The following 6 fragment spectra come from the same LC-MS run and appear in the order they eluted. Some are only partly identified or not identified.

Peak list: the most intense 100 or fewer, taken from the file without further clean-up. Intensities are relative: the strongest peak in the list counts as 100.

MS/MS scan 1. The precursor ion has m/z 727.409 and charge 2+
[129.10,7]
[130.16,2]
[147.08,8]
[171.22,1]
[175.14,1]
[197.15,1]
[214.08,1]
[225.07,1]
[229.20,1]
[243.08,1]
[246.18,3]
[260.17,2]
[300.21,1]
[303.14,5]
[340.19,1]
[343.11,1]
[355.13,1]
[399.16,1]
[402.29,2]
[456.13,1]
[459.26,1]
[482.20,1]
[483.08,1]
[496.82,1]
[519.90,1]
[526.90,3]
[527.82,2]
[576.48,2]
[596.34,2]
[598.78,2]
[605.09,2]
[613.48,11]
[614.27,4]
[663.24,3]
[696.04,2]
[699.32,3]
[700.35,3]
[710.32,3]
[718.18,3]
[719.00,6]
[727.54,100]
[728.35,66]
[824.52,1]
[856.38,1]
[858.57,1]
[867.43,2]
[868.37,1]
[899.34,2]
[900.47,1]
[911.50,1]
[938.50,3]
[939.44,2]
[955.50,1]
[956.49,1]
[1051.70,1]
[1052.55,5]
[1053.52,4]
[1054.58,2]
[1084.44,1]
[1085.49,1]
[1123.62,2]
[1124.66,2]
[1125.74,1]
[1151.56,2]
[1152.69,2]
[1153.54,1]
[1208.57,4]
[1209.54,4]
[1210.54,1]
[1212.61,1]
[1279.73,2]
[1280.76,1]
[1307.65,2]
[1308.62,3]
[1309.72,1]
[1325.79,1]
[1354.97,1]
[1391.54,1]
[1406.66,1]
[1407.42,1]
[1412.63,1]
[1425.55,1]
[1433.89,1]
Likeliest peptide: SGTGKPSKIPTPQR (prob. 0.20); or EISEPQPITRRK (prob. 0.10); or other (prob. 0.70)
The fragments do not clearly separate these candidates.
Explained peaks, taking the likeliest candidate: 175.14 is y1+; 1208.57 is y11+; 605.09 is y11++; 246.18 is b3+; 856.38 is b9+; 1279.73 is b13+; 1209.54 is y11+ M+1; 1280.76 is b13+ M+1

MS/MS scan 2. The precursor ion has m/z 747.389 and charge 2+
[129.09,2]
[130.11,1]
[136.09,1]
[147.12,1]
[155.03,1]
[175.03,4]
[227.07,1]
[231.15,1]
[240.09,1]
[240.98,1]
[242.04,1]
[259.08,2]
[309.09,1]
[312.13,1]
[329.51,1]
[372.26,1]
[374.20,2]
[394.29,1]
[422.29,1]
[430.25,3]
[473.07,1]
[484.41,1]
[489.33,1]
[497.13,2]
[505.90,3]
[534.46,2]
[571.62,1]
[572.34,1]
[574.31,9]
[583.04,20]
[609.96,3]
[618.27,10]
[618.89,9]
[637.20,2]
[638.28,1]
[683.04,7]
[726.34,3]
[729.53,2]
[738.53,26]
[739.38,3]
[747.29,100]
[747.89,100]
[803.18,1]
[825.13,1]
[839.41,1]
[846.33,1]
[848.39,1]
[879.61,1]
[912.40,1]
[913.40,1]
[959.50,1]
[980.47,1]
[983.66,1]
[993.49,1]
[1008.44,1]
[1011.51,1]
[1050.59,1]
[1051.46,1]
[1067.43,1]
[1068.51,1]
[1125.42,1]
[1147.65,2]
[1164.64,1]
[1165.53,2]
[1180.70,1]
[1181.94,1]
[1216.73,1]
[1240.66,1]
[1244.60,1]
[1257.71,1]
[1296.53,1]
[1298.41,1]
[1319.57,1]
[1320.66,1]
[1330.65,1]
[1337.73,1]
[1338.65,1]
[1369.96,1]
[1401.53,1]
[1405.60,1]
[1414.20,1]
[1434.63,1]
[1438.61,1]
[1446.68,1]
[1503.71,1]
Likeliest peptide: unassigned

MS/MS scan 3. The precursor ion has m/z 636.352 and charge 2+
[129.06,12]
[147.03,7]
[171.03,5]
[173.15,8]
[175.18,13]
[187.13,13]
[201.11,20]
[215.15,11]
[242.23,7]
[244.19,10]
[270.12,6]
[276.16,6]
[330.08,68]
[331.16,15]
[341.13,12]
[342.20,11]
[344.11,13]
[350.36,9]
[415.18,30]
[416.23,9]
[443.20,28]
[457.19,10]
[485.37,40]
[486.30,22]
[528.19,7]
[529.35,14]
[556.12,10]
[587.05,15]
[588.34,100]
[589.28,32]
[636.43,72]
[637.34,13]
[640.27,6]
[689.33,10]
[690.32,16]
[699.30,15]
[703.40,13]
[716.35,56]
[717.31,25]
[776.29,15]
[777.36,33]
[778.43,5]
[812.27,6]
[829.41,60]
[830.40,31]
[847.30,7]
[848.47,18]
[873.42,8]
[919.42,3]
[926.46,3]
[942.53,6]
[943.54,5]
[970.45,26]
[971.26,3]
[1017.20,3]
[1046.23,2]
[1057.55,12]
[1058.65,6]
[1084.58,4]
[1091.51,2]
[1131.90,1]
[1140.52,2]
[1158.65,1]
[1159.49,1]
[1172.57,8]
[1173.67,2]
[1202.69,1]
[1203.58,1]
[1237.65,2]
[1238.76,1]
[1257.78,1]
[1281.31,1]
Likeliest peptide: no reliable match

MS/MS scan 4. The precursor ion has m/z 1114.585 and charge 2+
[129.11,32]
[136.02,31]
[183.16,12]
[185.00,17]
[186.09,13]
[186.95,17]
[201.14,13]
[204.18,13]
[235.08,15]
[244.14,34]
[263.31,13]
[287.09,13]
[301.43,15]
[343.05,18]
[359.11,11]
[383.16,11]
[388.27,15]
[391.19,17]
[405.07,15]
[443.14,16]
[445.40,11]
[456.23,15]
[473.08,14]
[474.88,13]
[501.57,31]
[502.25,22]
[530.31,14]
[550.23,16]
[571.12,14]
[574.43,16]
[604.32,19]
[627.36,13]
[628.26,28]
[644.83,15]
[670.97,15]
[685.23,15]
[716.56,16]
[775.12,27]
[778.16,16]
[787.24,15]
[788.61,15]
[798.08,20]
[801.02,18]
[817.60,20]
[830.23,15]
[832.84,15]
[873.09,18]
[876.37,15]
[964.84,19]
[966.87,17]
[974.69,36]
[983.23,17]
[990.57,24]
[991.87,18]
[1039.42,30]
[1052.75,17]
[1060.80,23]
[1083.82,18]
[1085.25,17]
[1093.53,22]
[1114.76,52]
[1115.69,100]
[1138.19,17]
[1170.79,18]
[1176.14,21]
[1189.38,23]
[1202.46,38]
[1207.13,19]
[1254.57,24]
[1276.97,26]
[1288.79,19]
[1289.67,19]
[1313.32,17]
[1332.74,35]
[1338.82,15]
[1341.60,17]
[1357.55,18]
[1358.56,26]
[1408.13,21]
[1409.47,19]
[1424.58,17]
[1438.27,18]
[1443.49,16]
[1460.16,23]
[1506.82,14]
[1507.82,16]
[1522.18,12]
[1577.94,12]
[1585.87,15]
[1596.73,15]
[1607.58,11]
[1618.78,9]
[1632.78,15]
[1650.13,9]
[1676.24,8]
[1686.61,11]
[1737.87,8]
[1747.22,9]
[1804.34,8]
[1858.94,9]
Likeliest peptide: unidentified

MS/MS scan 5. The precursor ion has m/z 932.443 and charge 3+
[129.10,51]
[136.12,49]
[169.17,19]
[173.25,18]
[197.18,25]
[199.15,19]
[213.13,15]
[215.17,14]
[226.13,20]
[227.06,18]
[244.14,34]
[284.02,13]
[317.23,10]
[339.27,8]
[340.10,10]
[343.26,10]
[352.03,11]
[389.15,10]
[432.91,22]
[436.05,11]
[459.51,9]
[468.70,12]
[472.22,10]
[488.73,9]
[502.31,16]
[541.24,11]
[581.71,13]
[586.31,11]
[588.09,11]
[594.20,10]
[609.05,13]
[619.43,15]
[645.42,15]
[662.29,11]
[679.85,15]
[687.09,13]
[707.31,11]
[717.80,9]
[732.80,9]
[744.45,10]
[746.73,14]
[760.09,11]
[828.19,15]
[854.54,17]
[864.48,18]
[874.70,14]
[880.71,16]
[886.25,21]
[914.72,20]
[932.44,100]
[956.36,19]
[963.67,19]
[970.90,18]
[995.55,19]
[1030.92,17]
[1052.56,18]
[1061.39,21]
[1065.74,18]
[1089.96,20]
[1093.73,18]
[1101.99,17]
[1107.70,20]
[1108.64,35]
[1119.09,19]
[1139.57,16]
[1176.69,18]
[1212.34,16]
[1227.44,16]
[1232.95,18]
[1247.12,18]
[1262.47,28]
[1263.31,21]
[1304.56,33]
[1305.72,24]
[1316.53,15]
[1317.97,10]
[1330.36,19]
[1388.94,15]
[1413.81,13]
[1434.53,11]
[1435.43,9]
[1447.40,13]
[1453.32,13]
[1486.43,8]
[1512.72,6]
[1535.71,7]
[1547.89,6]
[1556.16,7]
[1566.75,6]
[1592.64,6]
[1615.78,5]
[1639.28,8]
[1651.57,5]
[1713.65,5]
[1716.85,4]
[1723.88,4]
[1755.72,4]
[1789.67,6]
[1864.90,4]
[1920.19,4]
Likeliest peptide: no reliable match

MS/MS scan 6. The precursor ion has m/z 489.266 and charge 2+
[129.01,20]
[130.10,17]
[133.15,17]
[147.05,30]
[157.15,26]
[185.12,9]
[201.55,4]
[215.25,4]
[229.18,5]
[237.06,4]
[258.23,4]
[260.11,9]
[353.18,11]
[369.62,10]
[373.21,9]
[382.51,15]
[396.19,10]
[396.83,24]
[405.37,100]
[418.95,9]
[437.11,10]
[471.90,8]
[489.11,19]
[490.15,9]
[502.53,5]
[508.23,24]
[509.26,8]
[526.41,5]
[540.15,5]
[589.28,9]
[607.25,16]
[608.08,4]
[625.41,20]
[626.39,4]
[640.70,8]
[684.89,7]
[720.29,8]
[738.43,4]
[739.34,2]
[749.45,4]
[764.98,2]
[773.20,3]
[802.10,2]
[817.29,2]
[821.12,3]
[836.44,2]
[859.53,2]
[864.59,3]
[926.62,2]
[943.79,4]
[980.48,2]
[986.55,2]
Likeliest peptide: unknown

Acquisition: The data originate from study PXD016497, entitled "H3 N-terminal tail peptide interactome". Species of origin: Xenopus laevis. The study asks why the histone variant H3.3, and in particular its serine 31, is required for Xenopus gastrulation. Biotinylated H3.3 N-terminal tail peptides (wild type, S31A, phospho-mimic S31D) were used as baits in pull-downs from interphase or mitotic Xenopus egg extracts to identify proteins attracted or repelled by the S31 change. Experimental condition: material: egg extract; extract: biotinylated H3.3 N-terminal tail peptide pull-down, streptavidin beads. Protein digestion was performed with trypsin. The measurements used Orbitrap Fusion as the mass spectrometer and HCD for fragmentation. Fragment tolerance: 0.5 m/z.